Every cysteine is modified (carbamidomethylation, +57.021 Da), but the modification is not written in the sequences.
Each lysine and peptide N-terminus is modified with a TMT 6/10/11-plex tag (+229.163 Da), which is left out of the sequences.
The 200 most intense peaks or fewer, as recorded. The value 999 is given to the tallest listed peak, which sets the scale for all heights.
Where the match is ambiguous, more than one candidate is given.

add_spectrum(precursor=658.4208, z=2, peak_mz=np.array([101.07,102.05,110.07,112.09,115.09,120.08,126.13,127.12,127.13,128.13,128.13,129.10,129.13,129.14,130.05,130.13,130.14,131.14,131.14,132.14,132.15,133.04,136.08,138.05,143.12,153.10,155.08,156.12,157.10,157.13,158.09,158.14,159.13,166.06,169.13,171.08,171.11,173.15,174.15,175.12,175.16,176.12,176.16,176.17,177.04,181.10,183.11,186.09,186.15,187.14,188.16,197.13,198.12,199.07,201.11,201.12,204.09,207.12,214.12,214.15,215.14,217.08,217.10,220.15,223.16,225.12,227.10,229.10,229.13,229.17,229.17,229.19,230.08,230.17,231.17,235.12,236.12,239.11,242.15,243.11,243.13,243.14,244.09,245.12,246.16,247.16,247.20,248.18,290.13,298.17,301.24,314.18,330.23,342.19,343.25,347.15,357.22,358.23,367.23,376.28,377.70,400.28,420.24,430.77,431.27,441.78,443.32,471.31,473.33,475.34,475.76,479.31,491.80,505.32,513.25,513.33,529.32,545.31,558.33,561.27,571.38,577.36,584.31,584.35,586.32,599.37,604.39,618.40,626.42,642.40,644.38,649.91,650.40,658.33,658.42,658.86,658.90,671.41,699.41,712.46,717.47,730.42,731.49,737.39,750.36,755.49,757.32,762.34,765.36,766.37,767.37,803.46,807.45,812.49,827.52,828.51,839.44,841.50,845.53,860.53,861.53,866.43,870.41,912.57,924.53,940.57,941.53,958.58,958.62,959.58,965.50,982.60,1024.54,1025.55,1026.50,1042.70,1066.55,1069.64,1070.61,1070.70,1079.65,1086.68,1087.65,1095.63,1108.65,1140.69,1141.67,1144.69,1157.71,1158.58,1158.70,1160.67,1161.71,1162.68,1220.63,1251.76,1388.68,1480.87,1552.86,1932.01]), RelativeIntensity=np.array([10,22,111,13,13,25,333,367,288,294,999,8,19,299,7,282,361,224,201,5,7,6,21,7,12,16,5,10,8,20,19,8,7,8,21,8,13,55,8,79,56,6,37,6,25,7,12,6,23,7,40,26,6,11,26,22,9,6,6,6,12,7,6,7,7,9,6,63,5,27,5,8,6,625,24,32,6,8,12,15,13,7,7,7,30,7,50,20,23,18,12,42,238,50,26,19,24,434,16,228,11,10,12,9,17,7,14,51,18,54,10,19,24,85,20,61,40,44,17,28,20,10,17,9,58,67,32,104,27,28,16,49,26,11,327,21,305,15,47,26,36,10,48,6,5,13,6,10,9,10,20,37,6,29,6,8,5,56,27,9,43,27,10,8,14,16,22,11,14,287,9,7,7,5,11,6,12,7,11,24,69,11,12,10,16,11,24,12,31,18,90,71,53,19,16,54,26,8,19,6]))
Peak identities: y1 = 376.28, y2 = 475.34, y3 = 604.39, y4 = 717.47, y5 = 845.53, y6 = 958.62, b1 = 358.23, b2 = 471.31, b3 = 599.37, b4 = 712.46, b5 = 841.50, b6 = 940.57, y5-H2O = 827.52, y5-NH3 = 828.51, a1 = 330.23, a2 = 443.32, a3 = 571.38, a6 = 912.57, precursor-NH3++ = 649.91, precursor++ = 658.42, imm(Q) = 101.07, imm(E) = 102.05, tag ion = 230.17, tag reporter = 126.13, tag reporter = 127.12, tag reporter = 127.13, tag reporter = 128.13, tag reporter = 128.13, tag reporter = 129.13, tag reporter = 129.14, tag reporter = 130.13, tag reporter = 130.14, tag reporter = 131.14, tag reporter = 131.14, tag reporter isotope = 132.14, tag reporter isotope = 132.15, tag ion isotope = 231.17
Candidates, best first: {"QLQLEVK": "99%"}
Modified residues: only the fixed ones; Theoretical neutral mass: 1314.8277 Da; Precursor mass error: -0.5 ppm; Bonds covered: 6 of 6; Protein: Cingulin-like protein 1 (CGNL1, Q0VF96); Position in protein: 629-635; Species: Homo sapiens; Neutral mass: 1314.827 Da

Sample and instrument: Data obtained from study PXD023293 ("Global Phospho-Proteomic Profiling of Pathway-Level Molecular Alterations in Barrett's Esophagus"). The analysed material came from Homo sapiens. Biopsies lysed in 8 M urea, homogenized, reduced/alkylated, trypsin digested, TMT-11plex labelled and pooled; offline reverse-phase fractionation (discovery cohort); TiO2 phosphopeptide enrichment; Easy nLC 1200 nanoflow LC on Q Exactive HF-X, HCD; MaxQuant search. Sample conditions: material: esophageal biopsy; multiplexed: Barrett's esophagus, paired adjacent normal and non-Barrett's control biopsies. The peptides come from proteins digested with trypsin. Acquisition instrument: Q Exactive HF-X. Multiply charged fragments may be listed at their singly charged m/z, since the data were charge-deconvoluted.